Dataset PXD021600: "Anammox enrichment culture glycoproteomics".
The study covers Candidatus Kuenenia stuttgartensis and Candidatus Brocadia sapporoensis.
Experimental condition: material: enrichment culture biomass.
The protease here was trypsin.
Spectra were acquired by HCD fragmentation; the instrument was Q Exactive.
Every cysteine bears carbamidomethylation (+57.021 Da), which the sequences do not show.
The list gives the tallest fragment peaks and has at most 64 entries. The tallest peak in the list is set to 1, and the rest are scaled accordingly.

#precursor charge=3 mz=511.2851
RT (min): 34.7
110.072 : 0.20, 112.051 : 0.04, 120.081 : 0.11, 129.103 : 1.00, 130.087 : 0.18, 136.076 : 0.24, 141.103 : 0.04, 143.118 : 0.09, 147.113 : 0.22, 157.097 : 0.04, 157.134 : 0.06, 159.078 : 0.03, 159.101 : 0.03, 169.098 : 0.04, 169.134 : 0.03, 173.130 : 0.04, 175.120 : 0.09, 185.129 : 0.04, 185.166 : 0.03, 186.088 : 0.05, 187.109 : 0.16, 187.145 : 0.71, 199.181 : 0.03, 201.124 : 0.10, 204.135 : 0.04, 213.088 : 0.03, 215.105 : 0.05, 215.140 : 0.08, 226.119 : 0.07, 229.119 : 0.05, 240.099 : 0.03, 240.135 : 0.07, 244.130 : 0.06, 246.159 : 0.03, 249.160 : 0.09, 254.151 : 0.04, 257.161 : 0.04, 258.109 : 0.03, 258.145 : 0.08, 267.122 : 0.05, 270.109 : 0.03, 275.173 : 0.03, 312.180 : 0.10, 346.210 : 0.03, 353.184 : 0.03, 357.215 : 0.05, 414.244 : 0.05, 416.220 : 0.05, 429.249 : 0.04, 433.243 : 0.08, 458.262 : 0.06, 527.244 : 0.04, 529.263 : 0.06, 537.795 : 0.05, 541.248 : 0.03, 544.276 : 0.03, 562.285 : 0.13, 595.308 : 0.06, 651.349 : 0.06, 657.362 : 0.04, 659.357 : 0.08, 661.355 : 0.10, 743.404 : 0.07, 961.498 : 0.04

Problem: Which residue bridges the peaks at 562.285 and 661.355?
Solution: Spacing 99.070 -> valine (V), residue mass 99.068.

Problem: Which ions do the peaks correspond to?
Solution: 129.103: y1-18, 187.145: a2, 147.113: y1, 130.087: y1-17, 562.285: y5, 661.355: y6, 215.140: b2, 433.243: y4, 659.357: y12^2+, 258.145: y2-17, 458.262: b4, 595.308: y11^2+, 416.220: y4-17, 357.215: internal LKD, 537.795: y10^2+, 257.161: y2-18, 961.498: y9, 275.173: y2, 346.210: y3, 544.276: y5-18

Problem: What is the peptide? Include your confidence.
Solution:
1) TLKDLGDKVESAQK, probability 99%